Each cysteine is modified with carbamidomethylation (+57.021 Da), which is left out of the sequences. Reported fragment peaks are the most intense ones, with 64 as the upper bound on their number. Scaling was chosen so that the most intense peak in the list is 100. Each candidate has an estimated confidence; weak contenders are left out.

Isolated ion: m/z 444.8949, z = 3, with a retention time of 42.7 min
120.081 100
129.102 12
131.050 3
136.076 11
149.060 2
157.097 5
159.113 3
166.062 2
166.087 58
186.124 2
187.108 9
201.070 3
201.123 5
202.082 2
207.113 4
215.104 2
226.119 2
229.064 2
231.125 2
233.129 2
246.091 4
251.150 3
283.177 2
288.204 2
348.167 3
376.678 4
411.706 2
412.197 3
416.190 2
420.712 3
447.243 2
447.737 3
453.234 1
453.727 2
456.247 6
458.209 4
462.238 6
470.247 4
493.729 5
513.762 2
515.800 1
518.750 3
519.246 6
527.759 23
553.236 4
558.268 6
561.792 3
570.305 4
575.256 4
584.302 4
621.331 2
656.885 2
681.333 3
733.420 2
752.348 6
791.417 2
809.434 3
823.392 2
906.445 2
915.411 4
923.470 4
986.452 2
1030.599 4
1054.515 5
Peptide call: MNKKHNSVDIF
Assignment confidence: near certain, 99%
Other possibilities: none
Calculated mass: 1331.6656 Da
Precursor mass error: -2.0 ppm
Protein: Kinesin-like protein KIF20B isoform X1 (LOC113499871, A0A7E5W7P1)
Position in protein: 1150-1160
Termini: one end was not made by the enzyme
Residues whose order the peaks leave open: M1-N2, K3-S7
Labelled peaks:
120.081 100 Imm-F
129.102 12 ?
131.050 3 ?
136.076 11 ?
149.060 2 ?
157.097 5 ?
159.113 3 internal SV-CO
166.062 2 ?
166.087 58 y_1
186.124 2 ?
187.108 9 internal SV
201.070 3 ?
201.123 5 ?
202.082 2 internal NS
207.113 4 ?
215.104 2 internal VD
226.119 2 ?
229.064 2 b_2-NH3
231.125 2 ?
233.129 2 ?
246.091 4 b_2
251.150 3 ?
283.177 2 ?
288.204 2 ?
348.167 3 ?
376.678 4 ?
411.706 2 b_7-H2O²⁺
412.197 3 b_7-NH3²⁺
416.190 2 ?
420.712 3 b_7²⁺
447.243 2 ?
447.737 3 ?
453.234 1 ?
453.727 2 ?
456.247 6 ?
458.209 4 ?
462.238 6 ?
470.247 4 b_8²⁺
493.729 5 ?
513.762 2 ?
515.800 1 ?
518.750 3 b_9-H2O²⁺
519.246 6 b_9-NH3²⁺
527.759 23 b_9²⁺
553.236 4 ?
558.268 6 ?
561.792 3 ?
570.305 4 ?
575.256 4 ?
584.302 4 b_10²⁺
621.331 2 b_5-H2O
656.885 2 ?
681.333 3 ?
733.420 2 ?
752.348 6 ?
791.417 2 ?
809.434 3 ?
823.392 2 b_7-NH3
906.445 2 ?
915.411 4 ?
923.470 4 ?
986.452 2 ?
1030.599 4 ?
1054.515 5 b_9

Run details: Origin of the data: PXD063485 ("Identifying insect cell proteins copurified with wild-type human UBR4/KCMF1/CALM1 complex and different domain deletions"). In terms of species, the sample is from Trichoplusia ni. Recorded for this sample: strain: High Five cells; material: purified recombinant human UBR4/KCMF1/CALM1 complex with copurified insect proteins; extract: HisTrap affinity and size-exclusion purification. Enzyme: Asp-N. Run on Orbitrap Exploris 480, fragmented with HCD.